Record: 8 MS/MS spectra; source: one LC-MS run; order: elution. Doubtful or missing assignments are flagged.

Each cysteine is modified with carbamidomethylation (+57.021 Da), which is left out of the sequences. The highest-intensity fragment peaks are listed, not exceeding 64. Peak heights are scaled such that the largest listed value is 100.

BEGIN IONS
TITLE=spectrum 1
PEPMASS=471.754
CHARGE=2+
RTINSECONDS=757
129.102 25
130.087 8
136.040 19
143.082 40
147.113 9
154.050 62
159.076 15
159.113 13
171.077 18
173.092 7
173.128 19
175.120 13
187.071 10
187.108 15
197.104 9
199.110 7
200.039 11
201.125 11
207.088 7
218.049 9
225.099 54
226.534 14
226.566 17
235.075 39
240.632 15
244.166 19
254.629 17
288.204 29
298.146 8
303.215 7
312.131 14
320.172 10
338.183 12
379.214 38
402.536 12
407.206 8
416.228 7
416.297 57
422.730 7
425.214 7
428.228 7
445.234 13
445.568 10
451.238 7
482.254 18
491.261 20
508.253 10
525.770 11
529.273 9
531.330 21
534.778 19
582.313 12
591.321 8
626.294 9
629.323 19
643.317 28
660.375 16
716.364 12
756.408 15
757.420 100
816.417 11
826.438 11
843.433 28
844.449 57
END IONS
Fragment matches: y1 +K (147.113), y4 +SGH (428.228), y5 +T (529.273), y6 +N (643.317), y7 +I (756.408), y8 +S (843.433), b2 +VS (187.108), y1-18 (129.102), y1-17 (130.087), y6-17 (626.294), a2 (159.113)
Best candidate: VSINTSGHK [90%]

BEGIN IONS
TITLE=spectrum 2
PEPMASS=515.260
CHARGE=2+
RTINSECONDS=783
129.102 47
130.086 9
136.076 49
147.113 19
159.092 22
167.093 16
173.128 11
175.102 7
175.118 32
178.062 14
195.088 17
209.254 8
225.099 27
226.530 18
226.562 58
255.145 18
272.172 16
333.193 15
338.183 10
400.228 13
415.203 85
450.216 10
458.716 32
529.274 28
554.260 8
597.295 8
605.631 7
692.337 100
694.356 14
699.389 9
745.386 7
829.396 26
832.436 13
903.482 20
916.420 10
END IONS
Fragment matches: y1 +R (175.118), y2 +P (272.172), y3 +Q (400.228), y4 +E (529.274), y5 +Y (692.337), y6 +H (829.396), y6^2 (415.203), y7 +S (916.420), y7^2 (458.716), b3 +ISH (338.183), y2-17 (255.145), a2 (173.128), int. SH (225.099), immonium Y (136.076)
Best candidate: ISHYEQPR [99%]

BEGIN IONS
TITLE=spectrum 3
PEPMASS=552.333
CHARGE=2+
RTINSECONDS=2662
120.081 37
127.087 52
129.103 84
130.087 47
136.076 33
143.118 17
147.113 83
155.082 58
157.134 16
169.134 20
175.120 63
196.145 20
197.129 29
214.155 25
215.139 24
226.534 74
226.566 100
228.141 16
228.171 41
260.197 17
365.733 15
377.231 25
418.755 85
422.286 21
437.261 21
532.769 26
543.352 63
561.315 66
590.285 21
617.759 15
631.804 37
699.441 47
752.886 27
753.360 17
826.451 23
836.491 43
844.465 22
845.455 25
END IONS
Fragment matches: y1 +K (147.113), y2 +I (260.197), y5 +PVS (543.352), y7 +GV (699.441), y8 +H (836.491), y8^2 (418.755), b2 +GP (155.082), b6 (561.315), b9 +PVS (844.465), y1-18 (129.103), y1-17 (130.087), b9-18 (826.451), a2 (127.087), int. VP-28 (169.134), int. VP (197.129)
Best candidate: GPLHGVPVSIK [99%]

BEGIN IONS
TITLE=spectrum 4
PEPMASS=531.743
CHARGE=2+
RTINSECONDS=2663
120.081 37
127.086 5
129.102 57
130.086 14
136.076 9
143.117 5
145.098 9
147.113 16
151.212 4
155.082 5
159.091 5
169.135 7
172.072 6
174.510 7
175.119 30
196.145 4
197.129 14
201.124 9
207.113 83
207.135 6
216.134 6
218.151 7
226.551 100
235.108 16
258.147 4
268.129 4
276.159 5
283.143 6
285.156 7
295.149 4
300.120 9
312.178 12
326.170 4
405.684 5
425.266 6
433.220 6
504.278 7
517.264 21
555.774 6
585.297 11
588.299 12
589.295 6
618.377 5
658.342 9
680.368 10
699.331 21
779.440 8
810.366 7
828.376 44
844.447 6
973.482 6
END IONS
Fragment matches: y1 +R (175.119), y2 +H (312.178), y3 +L (425.266), y4 +C (585.297), y5 +N (699.331), y6 +E (828.376), b2 +SF (235.108), y2-17 (295.149), y6-18 (810.366), y6-18^2 (405.684), a2 (207.113), immonium F (120.081)
Best candidate: SFENCLHR [99%]

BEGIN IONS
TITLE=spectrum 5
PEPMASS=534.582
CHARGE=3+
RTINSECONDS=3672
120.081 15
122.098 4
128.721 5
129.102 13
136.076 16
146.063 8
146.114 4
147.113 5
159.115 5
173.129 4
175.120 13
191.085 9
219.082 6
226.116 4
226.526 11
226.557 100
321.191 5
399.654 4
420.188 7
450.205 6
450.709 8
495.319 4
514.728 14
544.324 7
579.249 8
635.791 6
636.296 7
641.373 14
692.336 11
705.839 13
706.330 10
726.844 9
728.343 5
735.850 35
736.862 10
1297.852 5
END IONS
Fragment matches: y1 +R (175.120), y4 +QQI (544.324), y5 +P (641.373), y5^2 (321.191), y8^2 +E[+37.9469]GY (514.728), y9^2 +E (579.249), y10^2 +I (635.791), y11^2 +L (692.336), y12^2 +S (735.850), b2 +MS (219.082), y12-18^2 (726.844), a2 (191.085), immonium Y (136.076), y10^2 M+1 (636.296)
Best candidate: MSLIEEGYPQQIR with a calcium ion in place of two protons (+37.947 Da) (unlocalised) [90%]

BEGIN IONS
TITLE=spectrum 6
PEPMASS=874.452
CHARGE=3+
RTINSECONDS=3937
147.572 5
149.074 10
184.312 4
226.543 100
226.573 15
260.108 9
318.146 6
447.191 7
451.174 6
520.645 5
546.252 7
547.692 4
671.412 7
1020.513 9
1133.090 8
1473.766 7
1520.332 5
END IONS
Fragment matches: y6 (671.412), y9 +SM[+15.9949]D (1020.513), y14 (1473.766), b2 +MQ (260.108)
Best candidate: MQPGYEVLTKPGSLVSM[+15.9949]DPTVQVK at M+1 [60%] / something else [40%]

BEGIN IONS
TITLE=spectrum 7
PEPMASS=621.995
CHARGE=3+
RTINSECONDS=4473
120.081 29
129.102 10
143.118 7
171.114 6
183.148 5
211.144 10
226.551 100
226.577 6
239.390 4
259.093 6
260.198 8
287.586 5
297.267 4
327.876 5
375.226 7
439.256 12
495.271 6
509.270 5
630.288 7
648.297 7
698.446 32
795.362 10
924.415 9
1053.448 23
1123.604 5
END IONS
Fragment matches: y2 +LK (260.198), y3 +D (375.226), y6 +PII (698.446), b6 (648.297), b7 +F (795.362), b8 +E (924.415), b9 +E (1053.448), y1-18 (129.102), b6-18 (630.288), int. IP-28 (183.148), int. IP (211.144), int. EE (259.093), int. PIID (439.256), immonium F (120.081)
Best candidate: TRSDSTFEEIPIIDLK [90%]

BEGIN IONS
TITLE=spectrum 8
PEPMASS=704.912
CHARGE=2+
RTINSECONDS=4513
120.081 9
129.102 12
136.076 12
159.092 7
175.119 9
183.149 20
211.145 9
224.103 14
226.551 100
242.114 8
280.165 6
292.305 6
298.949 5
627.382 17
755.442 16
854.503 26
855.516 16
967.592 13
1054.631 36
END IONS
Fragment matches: y1 +R (175.119), y5 (627.382), y6 +Q (755.442), y7 +V (854.503), y8 +L (967.592), y9 +S (1054.631), b3 +GSP (242.114), b3-18 (224.103), int. PI-28 (183.149), int. PI (211.145)
Best candidate: GSPISLVQPEILR [99%]

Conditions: The sample derives from Fomitopsis pinicola. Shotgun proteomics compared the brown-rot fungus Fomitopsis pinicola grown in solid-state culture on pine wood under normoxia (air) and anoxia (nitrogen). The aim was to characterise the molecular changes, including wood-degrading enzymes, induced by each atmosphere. The protease here was trypsin. Instrument of acquisition: Orbitrap Exploris 480.